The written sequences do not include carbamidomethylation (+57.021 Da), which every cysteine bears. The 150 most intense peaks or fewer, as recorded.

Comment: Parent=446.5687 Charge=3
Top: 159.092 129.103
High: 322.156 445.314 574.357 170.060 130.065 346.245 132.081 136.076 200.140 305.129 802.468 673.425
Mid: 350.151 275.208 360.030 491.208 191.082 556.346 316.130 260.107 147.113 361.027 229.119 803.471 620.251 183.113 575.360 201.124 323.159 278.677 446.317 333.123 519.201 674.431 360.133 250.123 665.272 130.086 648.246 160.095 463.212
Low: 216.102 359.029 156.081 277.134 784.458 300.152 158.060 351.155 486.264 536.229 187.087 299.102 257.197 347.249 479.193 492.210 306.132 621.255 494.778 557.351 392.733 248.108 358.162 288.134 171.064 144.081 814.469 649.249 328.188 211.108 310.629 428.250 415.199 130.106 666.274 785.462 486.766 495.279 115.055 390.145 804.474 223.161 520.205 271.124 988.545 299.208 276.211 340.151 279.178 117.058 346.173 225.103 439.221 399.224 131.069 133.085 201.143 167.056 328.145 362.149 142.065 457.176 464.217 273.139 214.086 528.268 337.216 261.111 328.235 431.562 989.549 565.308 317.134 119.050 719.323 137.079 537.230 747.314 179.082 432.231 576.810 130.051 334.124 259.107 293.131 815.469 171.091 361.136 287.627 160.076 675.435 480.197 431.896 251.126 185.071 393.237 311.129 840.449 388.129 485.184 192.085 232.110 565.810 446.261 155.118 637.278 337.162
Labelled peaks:
m/z 147.113: y1 +K
m/z 275.208: y2 +K
m/z 346.245: y3 +A
m/z 223.161: y4++ +V
m/z 574.357: y5 +E
m/z 673.425: y6 +V
m/z 337.216: y6++
m/z 802.468: y7 +E
m/z 988.545: y8 +W
m/z 494.778: y8++
m/z 350.151: b2 +WY
m/z 536.229: b3 +W
m/z 665.272: b4 +E
m/z 129.103: y1-H2O
m/z 130.086: y1-NH3
m/z 257.197: y2-H2O
m/z 328.235: y3-H2O
m/z 556.346: y5-H2O
m/z 278.677: y5-H2O++
m/z 784.458: y7-H2O
m/z 392.733: y7-H2O++
m/z 486.264: y8-NH3++
m/z 322.156: a2
m/z 637.278: a4
m/z 200.140: int(AK)
m/z 201.124: int(EV-CO)
m/z 211.108: int(EV-H2O)
m/z 229.119: int(EV)
m/z 288.134: int(WE-CO)
m/z 299.208: int(VAK)
m/z 316.130: int(WE)
m/z 328.188: int(VEV)
m/z 340.151: int(EVE-H2O)
m/z 358.162: int(EVE)
m/z 399.224: int(VEVA)
m/z 415.199: int(WEV)
m/z 428.250: int(EVAK)
m/z 479.193: int(YWE)
m/z 136.076: imm Y
m/z 159.092: imm W
m/z 137.079: imm Y M+1
m/z 160.095: imm W M+1
m/z 201.143: int(AK) M+1
m/z 276.211: y2 M+1
m/z 279.178: y5-H2O++ M+1
m/z 317.134: int(WE) M+1
m/z 323.159: a2 M+1
m/z 347.249: y3 M+1
m/z 351.155: b2 M+1
m/z 393.237: y7-H2O++ M+1
m/z 480.197: int(YWE) M+1
m/z 486.766: y8-NH3++ M+1
m/z 495.279: y8++ M+1
m/z 537.230: b3 M+1
m/z 557.351: y5-H2O M+1
m/z 575.360: y5 M+1
m/z 666.274: b4 M+1
m/z 674.431: y6 M+1
m/z 675.435: y6 M+2
m/z 785.462: y7-H2O M+1
m/z 803.471: y7 M+1
m/z 804.474: y7 M+2
m/z 989.549: y8 M+1
Possible peptides: {"WYWEVEVAKK": "very strong"}
PTMs: none
Elemental formula: C66H92N14O16
Explained intensity: 56%
Backbone bonds with an ion: 8 of 9
Organism: Homo sapiens
Precursor neutral mass: 1336.684 Da
Residues whose order the peaks leave open: W1-Y2

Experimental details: The sample originates from Homo sapiens. The protease used was trypsin. Dissociation method: HCD.